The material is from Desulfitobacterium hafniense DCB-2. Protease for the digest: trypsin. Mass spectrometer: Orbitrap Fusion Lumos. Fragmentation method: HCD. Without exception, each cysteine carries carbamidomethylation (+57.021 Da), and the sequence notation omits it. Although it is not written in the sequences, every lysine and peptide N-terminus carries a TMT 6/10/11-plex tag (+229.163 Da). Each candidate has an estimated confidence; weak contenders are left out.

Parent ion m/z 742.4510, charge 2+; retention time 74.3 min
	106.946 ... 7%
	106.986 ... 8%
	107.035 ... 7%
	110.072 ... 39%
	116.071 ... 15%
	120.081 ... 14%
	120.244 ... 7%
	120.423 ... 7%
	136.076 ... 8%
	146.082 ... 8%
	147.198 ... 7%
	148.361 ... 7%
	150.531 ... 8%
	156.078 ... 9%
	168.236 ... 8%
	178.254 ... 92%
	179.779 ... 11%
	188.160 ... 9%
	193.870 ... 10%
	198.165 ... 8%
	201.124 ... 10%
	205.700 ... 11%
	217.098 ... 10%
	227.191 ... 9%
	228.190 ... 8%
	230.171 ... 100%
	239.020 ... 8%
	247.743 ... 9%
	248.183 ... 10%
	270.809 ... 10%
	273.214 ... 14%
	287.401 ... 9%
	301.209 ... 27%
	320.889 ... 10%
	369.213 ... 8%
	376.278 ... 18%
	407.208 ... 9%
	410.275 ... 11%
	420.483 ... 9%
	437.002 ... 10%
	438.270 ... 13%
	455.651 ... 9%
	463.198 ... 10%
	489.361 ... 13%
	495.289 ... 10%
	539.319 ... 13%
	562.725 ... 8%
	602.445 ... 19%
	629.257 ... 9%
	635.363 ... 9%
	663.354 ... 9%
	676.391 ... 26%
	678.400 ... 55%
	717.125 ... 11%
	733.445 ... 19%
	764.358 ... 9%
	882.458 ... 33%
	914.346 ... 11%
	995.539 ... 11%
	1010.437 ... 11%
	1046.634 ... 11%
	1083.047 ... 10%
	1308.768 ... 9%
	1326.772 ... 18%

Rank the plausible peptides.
{"AHTVEDIIK": 0.99}

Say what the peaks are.
imm. H at 110.072 | intact tag at 230.171 | a1 at 273.214 | b1 at 301.209 | y1 at 376.278 | a2 at 410.275 | b2 at 438.270 | y2 at 489.361 | b3 at 539.319 | y3 at 602.445 | precursor-18^2+ at 733.445 | b6 at 882.458 | b7 at 995.539 | y7 at 1046.634

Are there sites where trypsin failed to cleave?
It has none.

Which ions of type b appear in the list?
b1, b2, b3, b6 and b7.

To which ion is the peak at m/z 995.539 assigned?
m/z 995.539, ion b7, the first 7 residues (AHTVEDI), charge 1+.

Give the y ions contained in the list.
y1, y2, y3 and y7.